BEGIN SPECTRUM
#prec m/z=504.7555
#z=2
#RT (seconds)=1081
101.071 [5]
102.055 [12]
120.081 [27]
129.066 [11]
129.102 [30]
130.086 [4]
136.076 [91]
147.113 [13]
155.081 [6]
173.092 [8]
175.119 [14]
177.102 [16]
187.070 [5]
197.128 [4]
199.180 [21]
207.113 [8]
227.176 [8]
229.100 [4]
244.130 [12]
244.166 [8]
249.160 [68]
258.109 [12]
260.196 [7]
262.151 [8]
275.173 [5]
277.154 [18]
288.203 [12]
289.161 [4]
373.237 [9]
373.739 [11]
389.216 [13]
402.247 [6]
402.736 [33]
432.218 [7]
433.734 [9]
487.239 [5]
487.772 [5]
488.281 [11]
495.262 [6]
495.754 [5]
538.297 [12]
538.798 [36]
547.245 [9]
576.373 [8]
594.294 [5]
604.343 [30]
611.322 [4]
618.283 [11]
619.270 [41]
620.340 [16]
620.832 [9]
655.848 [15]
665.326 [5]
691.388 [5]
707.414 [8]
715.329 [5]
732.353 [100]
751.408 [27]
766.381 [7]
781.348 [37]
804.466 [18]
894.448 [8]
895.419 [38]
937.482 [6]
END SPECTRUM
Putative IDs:
1) LYLDDNGAK (confident, 99%)
Error: +4.0 ppm | Matched intensity: 42% | Precursor neutral mass: 1007.496 Da | Residues whose order the peaks leave open: G7-A8
Explained peaks: 147.11 y(1), 275.17 y(3), 389.22 y(4), 619.27 y(6), 732.35 y(7), 895.42 y(8), 277.15 b(2), 129.10 y(1)-H2O, 130.09 y(1)-NH3, 715.33 y(7)-NH3, 249.16 a(2), 495.75 prec-H2O^2+, 136.08 Imm-Y
Likely co-fragmented peptide: ILYADAEGR (2+), giving 175.12 y(1), 227.18 b(2), 432.22 y(4), 547.25 y(5), 618.28 y(6), 781.35 y(7)

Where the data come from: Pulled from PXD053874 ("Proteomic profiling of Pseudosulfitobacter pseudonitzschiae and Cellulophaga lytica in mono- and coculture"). Species listed for the study: Cellulophaga lytica and Pseudosulfitobacter pseudonitzschiae. Recorded for this sample: material: cells from agar colonies; medium: RMAR agar (1.2% agar). Peptides were generated by digestion with trypsin. Recorded with HCD fragmentation (instrument: Orbitrap Exploris 480).